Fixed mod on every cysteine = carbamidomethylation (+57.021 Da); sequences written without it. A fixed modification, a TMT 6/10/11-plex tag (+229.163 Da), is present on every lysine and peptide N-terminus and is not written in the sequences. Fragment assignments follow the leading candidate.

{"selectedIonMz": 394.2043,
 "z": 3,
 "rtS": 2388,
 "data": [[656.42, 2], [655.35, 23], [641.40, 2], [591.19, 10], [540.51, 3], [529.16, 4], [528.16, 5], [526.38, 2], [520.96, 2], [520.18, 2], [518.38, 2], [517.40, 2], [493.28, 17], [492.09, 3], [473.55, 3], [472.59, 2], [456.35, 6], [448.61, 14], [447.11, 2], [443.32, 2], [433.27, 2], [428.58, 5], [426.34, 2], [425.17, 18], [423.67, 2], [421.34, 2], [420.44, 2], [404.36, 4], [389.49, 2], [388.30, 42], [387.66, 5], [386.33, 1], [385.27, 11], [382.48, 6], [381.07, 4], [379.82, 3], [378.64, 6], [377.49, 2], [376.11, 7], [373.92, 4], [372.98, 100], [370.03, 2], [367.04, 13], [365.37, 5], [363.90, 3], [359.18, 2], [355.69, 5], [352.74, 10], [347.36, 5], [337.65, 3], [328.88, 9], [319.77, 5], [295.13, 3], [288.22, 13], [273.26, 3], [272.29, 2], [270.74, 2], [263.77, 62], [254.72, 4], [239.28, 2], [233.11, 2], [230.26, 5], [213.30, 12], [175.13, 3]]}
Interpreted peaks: y1 175.13 | y3²⁺ 213.30 | y4²⁺ or y6³⁺ 263.77 | y2 288.22 | precursor-H2O³⁺ 388.30 | y3 425.17 | y3 M+1 426.34 | b3 655.35 | b3 M+1 656.42
Best match: YM[Oxidation]DTHLR, probability 95%
Chemical formula: C48[13C]4H82N13[15N]O15S
Monoisotopic mass: 1179.5909 Da
Precursor mass error: +0.1 ppm
Explained intensity: 35%
Backbone bonds with an ion: 4 of 6
Observed mass: 1179.591 Da
Residues the ladder does not order: Y1-D3

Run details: The sample material stems from Paratrimastix pyriformis. Proteolysis: trypsin. Fragmentation by CID; spectra measured on Orbitrap Fusion. Low-resolution MS/MS; allow 0.5 m/z on fragment masses.